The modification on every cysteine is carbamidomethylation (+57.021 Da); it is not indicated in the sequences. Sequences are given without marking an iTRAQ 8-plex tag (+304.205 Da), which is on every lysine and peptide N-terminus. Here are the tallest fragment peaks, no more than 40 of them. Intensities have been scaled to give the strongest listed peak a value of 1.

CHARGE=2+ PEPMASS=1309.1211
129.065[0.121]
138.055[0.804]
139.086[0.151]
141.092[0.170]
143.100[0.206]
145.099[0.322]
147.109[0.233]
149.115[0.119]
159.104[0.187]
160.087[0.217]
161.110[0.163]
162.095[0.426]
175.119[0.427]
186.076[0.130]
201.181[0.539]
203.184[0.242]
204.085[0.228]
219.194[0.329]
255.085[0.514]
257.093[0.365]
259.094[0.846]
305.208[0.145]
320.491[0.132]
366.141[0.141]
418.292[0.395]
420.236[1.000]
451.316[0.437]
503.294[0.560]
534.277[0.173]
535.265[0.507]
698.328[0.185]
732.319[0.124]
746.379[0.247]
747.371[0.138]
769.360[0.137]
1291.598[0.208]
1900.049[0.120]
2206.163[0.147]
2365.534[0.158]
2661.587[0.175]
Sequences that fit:
1. N[Deamidated]DYATMLPDSTEIDQDTINR (0.85)
Modifications: deamidation on N1
Precursor error: +4.1 ppm
Bonds covered: 8 of 19
Measured neutral mass: 2616.228 Da
Fragment annotation: y1 (175.119), b1 (420.236), y4 (503.294), b2 (535.265), b3 (698.328), y6 (746.379), b4 (769.360), y11 (1291.598)

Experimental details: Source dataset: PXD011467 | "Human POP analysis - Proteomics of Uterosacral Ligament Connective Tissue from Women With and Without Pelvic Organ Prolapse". The sample material stems from Homo sapiens. Recorded for this sample: material: uterosacral ligament connective tissue. Proteolysis: trypsin. Measurements were performed with Q Exactive as the instrument.